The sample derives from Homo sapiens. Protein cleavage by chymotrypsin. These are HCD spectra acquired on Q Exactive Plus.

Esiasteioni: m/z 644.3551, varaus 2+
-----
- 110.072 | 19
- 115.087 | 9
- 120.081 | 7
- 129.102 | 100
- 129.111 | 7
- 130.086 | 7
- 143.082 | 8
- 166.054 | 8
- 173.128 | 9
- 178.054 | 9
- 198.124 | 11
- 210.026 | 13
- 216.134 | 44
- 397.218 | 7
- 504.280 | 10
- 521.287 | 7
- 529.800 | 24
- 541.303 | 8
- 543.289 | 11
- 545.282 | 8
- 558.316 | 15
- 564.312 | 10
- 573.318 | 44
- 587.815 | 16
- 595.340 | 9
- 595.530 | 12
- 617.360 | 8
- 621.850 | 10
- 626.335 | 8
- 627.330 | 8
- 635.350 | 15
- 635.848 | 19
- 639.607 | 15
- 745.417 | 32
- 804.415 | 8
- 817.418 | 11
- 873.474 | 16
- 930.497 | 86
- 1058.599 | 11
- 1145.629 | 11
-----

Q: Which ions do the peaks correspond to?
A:
115.087  a_2
143.082  b_2
198.124  SK-18 internal
216.134  SK internal
397.218  b_5-18
504.280  y_4
521.287  y_10-17^2+
529.800  y_10^2+
543.289  b_6
564.312  y_11-18^2+
573.318  y_11^2+
617.360  y_5
635.350  precursor-18^2+
635.848  precursor-17^2+
745.417  y_7
873.474  y_8
930.497  y_9
1058.599  y_10
1145.629  y_11

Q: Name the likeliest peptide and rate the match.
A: AASKGQGALSERL, 99%

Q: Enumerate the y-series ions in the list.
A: y4, y5, y7, y8, y9, y10 and y11.

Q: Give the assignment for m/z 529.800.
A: Assignment for m/z 529.800: y_10^2+, i.e. the last 10 residues (KGQGALSERL), charge 2+.

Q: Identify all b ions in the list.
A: b2 and b6.